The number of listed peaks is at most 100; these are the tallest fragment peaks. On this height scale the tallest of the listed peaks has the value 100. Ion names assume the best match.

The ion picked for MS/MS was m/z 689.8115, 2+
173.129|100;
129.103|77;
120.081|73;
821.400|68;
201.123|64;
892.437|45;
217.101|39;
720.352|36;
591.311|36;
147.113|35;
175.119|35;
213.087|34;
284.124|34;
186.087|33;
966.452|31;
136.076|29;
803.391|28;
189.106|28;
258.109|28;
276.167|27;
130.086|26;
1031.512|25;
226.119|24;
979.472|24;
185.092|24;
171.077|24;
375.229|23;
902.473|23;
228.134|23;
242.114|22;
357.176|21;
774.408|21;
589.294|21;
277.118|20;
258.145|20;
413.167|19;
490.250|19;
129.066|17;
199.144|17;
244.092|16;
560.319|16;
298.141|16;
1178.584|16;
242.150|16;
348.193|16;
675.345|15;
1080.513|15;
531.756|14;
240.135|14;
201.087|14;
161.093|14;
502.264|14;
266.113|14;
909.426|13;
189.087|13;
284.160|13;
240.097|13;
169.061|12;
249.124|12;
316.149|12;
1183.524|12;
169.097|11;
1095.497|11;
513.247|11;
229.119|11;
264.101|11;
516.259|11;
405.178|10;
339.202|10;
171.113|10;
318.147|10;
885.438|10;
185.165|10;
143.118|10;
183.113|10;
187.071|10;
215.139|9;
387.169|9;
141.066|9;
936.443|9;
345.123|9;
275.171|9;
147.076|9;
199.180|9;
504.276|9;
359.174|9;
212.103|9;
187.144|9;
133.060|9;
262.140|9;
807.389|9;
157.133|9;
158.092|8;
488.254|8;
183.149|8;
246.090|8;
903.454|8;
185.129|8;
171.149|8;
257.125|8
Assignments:
147.113  y1
262.140  y2
375.229  y3
490.250  y4
720.352  y6
807.389  y7
936.443  y8
186.087  b2
257.125  b3
129.103  y1-H2O
130.086  y1-NH3
169.061  b2-NH3
240.097  b3-NH3
158.092  a2
Call: ANAGEESVMN(+0.98)LDK (high, 90%)
PTMs: deamidation on N10
Chemical formula: C55H91N15O24S
Cleavages seen: 9 of 12
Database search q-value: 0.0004
Species: Mus musculus
Measured neutral mass: 1377.608 Da
Order not fixed by the main ion series: A1-N2, G4-E5, V8-M9

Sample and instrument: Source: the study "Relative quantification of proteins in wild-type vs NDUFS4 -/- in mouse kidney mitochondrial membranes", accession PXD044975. Origin (species): Mus musculus. Sample details: material: kidney mitochondrial membranes; genotype: wild type; health: healthy; time: age 4-5 weeks. Protease: trypsin. The peptide ions were fragmented by HCD; the mass spectrometer was Q Exactive HF.